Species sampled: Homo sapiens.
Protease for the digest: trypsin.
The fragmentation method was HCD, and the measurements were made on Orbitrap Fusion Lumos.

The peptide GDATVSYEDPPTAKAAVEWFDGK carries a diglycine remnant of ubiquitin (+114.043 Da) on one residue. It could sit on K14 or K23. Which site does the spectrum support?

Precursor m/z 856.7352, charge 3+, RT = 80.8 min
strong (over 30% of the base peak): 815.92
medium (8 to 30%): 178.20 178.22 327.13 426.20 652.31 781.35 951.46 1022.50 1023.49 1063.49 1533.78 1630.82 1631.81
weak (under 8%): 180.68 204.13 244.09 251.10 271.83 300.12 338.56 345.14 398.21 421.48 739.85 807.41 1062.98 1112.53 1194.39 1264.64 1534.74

The signal assigned to y6 at 781.35, y8 at 951.46 and y9 at 1022.50 is compatible with K14 and not with K23. The modification sits at K14, so the peptide is GDATVSYEDPPTAK[GG]AAVEWFDGK.

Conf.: almost certain
Matched peaks:
204.13: y2
244.09: b3
251.10: internal-SY
327.13: b4-H2O
345.14: b4
426.20: b5-H2O
652.31: y5
781.35: y6
807.41: y14-NH3(2+)
815.92: y14(2+)
951.46: y8
1022.50: y9
1062.98: y18(2+)
1112.53: y19(2+)
1264.64: y10
1533.78: y13
1630.82: y14